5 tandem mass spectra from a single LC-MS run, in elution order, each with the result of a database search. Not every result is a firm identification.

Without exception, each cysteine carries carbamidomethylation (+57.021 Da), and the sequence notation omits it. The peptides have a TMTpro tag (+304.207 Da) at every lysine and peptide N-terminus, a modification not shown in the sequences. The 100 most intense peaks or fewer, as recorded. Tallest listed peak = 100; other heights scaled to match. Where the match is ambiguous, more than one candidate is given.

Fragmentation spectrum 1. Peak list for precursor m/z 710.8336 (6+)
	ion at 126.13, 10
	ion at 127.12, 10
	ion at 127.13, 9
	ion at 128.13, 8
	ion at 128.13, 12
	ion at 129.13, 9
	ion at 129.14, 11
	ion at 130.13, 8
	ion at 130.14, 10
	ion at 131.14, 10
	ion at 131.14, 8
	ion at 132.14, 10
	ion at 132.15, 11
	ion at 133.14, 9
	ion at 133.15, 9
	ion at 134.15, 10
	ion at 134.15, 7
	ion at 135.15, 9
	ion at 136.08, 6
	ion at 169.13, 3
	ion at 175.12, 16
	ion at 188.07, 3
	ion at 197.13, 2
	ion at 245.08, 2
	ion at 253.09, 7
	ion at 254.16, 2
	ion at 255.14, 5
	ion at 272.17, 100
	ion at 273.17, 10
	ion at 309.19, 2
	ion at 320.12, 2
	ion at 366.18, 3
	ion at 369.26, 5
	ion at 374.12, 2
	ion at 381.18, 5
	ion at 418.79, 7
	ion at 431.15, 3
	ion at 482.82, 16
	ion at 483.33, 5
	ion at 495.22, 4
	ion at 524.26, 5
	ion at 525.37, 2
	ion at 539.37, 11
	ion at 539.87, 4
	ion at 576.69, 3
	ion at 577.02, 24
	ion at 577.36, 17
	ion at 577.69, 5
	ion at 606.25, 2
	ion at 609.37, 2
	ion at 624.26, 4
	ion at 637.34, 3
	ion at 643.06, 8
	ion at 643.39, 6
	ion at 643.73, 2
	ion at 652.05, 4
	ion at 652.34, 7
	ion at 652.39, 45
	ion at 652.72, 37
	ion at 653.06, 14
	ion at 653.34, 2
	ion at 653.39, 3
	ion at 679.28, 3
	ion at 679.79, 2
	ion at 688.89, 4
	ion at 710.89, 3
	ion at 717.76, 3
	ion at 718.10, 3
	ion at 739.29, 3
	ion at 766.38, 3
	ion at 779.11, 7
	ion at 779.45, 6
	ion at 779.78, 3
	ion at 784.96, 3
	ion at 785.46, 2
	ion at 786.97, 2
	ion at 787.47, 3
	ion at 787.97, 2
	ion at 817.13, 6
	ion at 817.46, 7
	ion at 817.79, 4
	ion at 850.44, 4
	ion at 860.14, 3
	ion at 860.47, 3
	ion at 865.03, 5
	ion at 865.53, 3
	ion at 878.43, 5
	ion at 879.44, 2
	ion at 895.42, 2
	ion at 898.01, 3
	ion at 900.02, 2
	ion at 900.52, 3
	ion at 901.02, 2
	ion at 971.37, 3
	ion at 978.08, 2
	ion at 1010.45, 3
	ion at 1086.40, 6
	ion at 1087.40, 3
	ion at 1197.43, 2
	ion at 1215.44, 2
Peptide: KVQIPVSRPDPEPVS[+79.9663]DNEEDS[+79.9663]YDEEIHDPR - strong
Share of listed intensity explained: 80% | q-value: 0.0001
Peak labels: [(126.13, "tag reporter"), (127.12, "tag reporter"), (127.13, "tag reporter"), (128.13, "tag reporter"), (128.13, "tag reporter"), (129.13, "tag reporter"), (129.14, "tag reporter"), (130.13, "tag reporter"), (130.14, "tag reporter"), (131.14, "tag reporter"), (131.14, "tag reporter"), (132.14, "tag reporter"), (132.15, "tag reporter"), (133.14, "tag reporter"), (133.15, "tag reporter"), (134.15, "tag reporter"), (134.15, "tag reporter"), (135.15, "tag reporter"), (136.08, "Imm-Y"), (169.13, "int PV-CO"), (175.12, "y1"), (197.13, "int PV"), (245.08, "int ED"), (253.09, "int HD"), (254.16, "y2-H2O"), (255.14, "y2-NH3"), (272.17, "y2"), (273.17, "y2 13C"), (366.18, "int IHD"), (369.26, "b1++"), (374.12, "int EED"), (418.79, "b2++"), (482.82, "b3++"), (483.33, "b3++ 13C"), (495.22, "int EIHD"), (524.26, "y4"), (539.37, "b4++"), (539.87, "b4++ 13C"), (577.02, "b10+++"), (577.36, "b10+++ 13C"), (577.69, "b10+++ 13C2"), (609.37, "b11+++"), (637.34, "y5"), (652.34, "int PVSRPD"), (652.39, "b12+++"), (652.72, "b12+++ 13C"), (653.06, "b12+++ 13C2"), (653.39, "b12+++ 13C3"), (679.28, "y11-H3PO4++"), (679.79, "y11-H3PO4++ 13C"), (717.76, "b14+++"), (718.10, "b14+++ 13C"), (766.38, "y6"), (865.03, "b10++"), (865.53, "b10++ 13C"), (895.42, "y7"), (978.08, "b12++"), (1010.45, "y8")]

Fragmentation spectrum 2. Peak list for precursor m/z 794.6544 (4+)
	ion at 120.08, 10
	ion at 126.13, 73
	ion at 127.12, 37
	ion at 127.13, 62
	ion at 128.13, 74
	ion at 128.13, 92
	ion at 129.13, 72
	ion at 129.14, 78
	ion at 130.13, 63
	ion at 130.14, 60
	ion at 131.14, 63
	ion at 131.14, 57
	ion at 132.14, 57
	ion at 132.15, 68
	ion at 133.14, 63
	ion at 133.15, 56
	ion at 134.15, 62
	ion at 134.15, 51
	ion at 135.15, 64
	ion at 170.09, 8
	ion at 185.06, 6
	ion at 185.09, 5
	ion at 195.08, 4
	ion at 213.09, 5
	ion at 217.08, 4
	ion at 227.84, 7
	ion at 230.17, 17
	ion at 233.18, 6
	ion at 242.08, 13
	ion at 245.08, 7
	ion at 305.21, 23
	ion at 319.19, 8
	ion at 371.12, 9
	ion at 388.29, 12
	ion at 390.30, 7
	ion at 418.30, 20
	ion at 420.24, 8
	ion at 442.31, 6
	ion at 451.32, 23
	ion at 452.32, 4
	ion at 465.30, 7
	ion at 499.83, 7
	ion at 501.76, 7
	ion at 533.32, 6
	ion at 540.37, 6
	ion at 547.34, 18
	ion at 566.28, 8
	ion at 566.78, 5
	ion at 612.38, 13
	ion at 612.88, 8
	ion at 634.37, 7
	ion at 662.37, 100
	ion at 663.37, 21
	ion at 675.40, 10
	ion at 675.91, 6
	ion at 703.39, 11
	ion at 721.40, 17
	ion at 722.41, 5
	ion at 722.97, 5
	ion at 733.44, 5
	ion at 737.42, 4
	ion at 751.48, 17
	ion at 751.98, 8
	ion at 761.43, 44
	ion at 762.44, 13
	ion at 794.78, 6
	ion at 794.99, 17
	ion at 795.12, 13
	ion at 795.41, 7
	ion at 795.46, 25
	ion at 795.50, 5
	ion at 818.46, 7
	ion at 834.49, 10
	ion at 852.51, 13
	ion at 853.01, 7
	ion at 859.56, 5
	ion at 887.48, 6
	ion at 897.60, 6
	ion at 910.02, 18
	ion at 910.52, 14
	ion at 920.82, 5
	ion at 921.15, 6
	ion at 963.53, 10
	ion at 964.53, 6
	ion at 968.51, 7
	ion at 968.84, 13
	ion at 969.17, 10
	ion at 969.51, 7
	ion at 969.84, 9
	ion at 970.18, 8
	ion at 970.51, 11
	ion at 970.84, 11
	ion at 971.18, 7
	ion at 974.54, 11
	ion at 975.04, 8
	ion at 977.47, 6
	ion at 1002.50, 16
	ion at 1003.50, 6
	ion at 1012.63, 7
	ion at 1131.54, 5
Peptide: DLTSLETTSEM[+15.9949]EAGS[+79.9663]PENKK - very strong
Share of listed intensity explained: 65% | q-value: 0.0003
Peak labels: [(126.13, "tag reporter"), (127.12, "tag reporter"), (127.13, "tag reporter"), (128.13, "tag reporter"), (128.13, "tag reporter"), (129.13, "tag reporter"), (129.14, "tag reporter"), (130.13, "tag reporter"), (130.14, "tag reporter"), (131.14, "tag reporter"), (131.14, "tag reporter"), (132.14, "tag reporter"), (132.15, "tag reporter"), (133.14, "tag reporter"), (133.15, "tag reporter"), (134.15, "tag reporter"), (134.15, "tag reporter"), (135.15, "tag reporter"), (305.21, "cleaved tag"), (420.24, "b1"), (442.31, "y2++"), (451.32, "y1"), (452.32, "y1 13C"), (533.32, "b2"), (612.38, "y5++"), (612.88, "y5++ 13C"), (634.37, "b3"), (675.40, "y7-H3PO4++"), (675.91, "y7-H3PO4++ 13C"), (703.39, "b4-H2O"), (721.40, "b4"), (722.41, "b4 13C"), (834.49, "b5"), (963.53, "b6"), (964.53, "b6 13C")]

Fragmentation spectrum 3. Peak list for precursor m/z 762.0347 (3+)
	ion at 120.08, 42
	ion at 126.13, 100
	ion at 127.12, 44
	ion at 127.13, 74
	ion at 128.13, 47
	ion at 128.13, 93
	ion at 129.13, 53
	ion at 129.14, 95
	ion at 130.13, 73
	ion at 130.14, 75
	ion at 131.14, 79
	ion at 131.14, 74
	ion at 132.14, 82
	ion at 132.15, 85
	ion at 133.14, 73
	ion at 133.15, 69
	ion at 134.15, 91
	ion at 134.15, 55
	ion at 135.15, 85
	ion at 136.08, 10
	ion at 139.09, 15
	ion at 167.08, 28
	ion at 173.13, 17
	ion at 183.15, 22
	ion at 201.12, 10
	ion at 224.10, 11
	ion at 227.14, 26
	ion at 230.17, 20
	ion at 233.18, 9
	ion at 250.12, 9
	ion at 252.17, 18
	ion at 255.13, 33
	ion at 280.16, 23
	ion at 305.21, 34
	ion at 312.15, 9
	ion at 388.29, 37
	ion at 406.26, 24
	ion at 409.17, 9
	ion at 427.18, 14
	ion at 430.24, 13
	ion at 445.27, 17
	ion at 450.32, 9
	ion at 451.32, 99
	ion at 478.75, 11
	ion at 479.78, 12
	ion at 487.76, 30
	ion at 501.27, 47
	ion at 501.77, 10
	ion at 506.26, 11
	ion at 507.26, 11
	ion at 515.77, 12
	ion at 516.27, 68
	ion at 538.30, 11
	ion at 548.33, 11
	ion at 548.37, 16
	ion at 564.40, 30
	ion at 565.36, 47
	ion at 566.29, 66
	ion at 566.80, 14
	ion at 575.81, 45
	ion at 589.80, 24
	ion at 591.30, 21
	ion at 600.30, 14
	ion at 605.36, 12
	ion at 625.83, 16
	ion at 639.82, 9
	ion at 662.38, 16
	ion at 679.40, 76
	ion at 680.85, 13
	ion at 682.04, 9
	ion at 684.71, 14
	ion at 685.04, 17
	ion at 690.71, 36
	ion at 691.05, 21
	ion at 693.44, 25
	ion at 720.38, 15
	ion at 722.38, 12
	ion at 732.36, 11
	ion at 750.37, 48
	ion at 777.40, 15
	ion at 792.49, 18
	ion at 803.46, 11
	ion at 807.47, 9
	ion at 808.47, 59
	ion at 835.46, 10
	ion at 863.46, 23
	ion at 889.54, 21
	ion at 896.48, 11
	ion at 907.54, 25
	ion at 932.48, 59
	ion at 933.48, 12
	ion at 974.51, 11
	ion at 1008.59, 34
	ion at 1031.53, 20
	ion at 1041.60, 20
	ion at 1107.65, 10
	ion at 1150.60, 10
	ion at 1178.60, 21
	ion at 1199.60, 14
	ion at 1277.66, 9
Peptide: TCPSLS[+79.9663]PTS[+79.9663]PLNNK - strong
Share of listed intensity explained: 62%
Peak labels: [(126.13, "tag reporter"), (127.12, "tag reporter"), (127.13, "tag reporter"), (128.13, "tag reporter"), (128.13, "tag reporter"), (129.13, "tag reporter"), (129.14, "tag reporter"), (130.13, "tag reporter"), (130.14, "tag reporter"), (131.14, "tag reporter"), (131.14, "tag reporter"), (132.14, "tag reporter"), (132.15, "tag reporter"), (133.14, "tag reporter"), (133.15, "tag reporter"), (134.15, "tag reporter"), (134.15, "tag reporter"), (135.15, "tag reporter"), (305.21, "cleaved tag"), (406.26, "b1"), (445.27, "y5++"), (451.32, "y1"), (479.78, "y6-H3PO4++"), (538.30, "a2"), (548.33, "y2-NH3"), (565.36, "y2"), (566.29, "b2"), (662.38, "y3-NH3"), (679.40, "y3"), (722.38, "a4"), (732.36, "b4-H2O"), (750.37, "b4"), (792.49, "y4"), (835.46, "a5"), (863.46, "b5"), (889.54, "y5"), (932.48, "b6-H3PO4"), (933.48, "b6-H3PO4 13C")]

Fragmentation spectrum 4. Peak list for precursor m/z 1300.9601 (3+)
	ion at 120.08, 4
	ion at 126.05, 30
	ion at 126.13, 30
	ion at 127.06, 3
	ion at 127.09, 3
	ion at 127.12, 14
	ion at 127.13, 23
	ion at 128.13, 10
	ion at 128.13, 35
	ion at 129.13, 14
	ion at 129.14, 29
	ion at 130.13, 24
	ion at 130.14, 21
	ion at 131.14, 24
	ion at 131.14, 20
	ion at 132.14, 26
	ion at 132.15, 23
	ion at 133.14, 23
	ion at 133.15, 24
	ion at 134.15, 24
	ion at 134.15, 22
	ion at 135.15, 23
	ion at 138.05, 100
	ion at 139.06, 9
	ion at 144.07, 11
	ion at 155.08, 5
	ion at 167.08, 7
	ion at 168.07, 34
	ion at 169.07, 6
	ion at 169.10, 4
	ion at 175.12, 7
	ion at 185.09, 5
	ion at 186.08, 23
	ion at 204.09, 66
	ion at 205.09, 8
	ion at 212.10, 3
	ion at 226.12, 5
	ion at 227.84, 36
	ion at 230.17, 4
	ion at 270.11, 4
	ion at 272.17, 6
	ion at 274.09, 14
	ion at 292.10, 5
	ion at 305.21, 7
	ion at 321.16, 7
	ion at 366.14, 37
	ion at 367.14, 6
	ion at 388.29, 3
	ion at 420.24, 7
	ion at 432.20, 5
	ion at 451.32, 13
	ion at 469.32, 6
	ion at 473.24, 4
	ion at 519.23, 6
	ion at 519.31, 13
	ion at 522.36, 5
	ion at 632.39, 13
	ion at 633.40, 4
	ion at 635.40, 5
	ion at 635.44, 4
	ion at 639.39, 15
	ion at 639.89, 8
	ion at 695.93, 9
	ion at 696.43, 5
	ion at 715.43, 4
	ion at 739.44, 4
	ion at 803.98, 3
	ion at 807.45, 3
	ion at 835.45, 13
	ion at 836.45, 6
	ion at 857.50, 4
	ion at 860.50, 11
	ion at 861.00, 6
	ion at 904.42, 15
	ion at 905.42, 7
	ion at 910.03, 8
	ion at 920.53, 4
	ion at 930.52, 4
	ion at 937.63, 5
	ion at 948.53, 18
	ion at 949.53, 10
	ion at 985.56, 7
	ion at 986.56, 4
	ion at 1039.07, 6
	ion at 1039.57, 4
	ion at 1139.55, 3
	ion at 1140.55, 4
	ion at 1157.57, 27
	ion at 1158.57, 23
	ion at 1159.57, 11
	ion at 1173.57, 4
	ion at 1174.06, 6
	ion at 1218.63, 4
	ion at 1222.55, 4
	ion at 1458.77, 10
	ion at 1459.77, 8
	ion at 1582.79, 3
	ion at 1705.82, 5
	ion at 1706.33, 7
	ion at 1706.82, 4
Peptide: DLTGGSLPGDLQPGPS[+79.9663]PESEGGPTLPGVGPNYNSPR - weak / DLTGGSLPGDLQPGPSPES[+79.9663]EGGPTLPGVGPNYNSPR - very weak / DLTGGSLPGDLQPGPSPESEGGPT[+79.9663]LPGVGPNYNSPR - very weak
The site of the modification is ambiguous.
Peak labels under the best match: [(126.13, "tag reporter"), (127.12, "tag reporter"), (127.13, "tag reporter"), (128.13, "tag reporter"), (128.13, "tag reporter"), (129.13, "tag reporter"), (129.14, "tag reporter"), (130.13, "tag reporter"), (130.14, "tag reporter"), (131.14, "tag reporter"), (131.14, "tag reporter"), (132.14, "tag reporter"), (132.15, "tag reporter"), (133.14, "tag reporter"), (133.15, "tag reporter"), (134.15, "tag reporter"), (134.15, "tag reporter"), (135.15, "tag reporter"), (175.12, "y1"), (272.17, "y2"), (305.21, "cleaved tag"), (420.24, "b1"), (473.24, "y4"), (807.45, "a6"), (835.45, "b6"), (836.45, "b6 13C"), (904.42, "y8"), (905.42, "y8 13C"), (920.53, "a7"), (930.52, "b7-H2O"), (948.53, "b7"), (949.53, "b7 13C"), (1139.55, "y11-H2O"), (1140.55, "y11-NH3"), (1157.57, "y11"), (1158.57, "y11 13C"), (1159.57, "y11 13C2"), (1458.77, "b12"), (1459.77, "b12 13C"), (1582.79, "y16")]

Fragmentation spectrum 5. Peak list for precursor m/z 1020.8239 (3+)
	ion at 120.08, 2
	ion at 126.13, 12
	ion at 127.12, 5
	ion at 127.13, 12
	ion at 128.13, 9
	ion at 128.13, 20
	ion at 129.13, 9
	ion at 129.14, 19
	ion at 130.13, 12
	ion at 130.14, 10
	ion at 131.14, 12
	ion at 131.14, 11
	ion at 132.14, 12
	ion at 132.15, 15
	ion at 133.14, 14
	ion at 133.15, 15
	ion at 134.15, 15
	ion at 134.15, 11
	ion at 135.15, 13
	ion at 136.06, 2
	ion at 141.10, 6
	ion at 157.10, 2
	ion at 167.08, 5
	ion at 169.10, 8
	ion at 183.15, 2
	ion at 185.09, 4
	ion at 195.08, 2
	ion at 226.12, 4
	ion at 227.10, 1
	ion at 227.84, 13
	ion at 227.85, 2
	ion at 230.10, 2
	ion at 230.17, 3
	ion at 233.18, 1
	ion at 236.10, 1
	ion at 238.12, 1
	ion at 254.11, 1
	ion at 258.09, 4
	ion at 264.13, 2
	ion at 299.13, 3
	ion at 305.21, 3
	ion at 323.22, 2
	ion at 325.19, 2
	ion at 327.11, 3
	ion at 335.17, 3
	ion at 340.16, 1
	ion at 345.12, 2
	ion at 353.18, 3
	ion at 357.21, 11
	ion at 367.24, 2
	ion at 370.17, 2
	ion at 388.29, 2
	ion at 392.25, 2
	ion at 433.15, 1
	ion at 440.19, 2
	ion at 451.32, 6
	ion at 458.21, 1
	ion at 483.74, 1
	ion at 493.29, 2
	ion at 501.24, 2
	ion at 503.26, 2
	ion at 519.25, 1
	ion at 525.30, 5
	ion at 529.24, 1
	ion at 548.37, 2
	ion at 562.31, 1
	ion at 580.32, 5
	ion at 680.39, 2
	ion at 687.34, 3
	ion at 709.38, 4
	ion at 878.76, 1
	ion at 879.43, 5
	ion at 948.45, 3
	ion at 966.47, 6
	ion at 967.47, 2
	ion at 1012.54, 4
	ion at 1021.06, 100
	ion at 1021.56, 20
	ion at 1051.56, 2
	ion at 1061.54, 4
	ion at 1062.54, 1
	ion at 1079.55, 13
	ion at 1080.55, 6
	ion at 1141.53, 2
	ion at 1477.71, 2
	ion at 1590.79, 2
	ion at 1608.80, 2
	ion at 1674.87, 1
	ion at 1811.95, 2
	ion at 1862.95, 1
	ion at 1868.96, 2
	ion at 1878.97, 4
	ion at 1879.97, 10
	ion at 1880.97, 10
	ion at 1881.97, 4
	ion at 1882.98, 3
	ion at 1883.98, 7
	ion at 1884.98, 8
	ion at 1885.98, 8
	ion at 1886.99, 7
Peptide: STSPSDSLPCSLAGSPAPS[+79.9663]PAPSPAPAGL - moderate / STSPSDSLPCSLAGSPAPSPAPS[+79.9663]PAPAGL - very weak
The site of the modification is ambiguous.
Peak labels under the best match: [(126.13, "tag reporter"), (127.12, "tag reporter"), (127.13, "tag reporter"), (128.13, "tag reporter"), (128.13, "tag reporter"), (129.13, "tag reporter"), (129.14, "tag reporter"), (130.13, "tag reporter"), (130.14, "tag reporter"), (131.14, "tag reporter"), (131.14, "tag reporter"), (132.14, "tag reporter"), (132.15, "tag reporter"), (133.14, "tag reporter"), (133.15, "tag reporter"), (134.15, "tag reporter"), (134.15, "tag reporter"), (135.15, "tag reporter"), (226.12, "int PAG"), (305.21, "cleaved tag"), (327.11, "int PCS-H2O"), (345.12, "int PCS"), (353.18, "int SPAP"), (357.21, "y4"), (392.25, "b1"), (433.15, "int PAPS[+79.9663]"), (458.21, "int SLPC"), (493.29, "b2"), (525.30, "y6"), (529.24, "int PCSLA"), (562.31, "b3-H2O"), (580.32, "b3"), (709.38, "y8"), (879.43, "b6"), (948.45, "b7-H2O"), (966.47, "b7"), (967.47, "b7 13C"), (1051.56, "a8"), (1061.54, "b8-H2O"), (1062.54, "b8-H2O 13C"), (1079.55, "b8"), (1080.55, "b8 13C"), (1141.53, "y12")]

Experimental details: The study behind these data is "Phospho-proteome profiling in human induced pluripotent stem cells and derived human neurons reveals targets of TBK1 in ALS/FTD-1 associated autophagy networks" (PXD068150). Sample origin: Homo sapiens. Sample conditions: method: TMTpro 18-plex, Orbitrap HCD MS2. Digestion was done with trypsin. Fragmentation was done with HCD.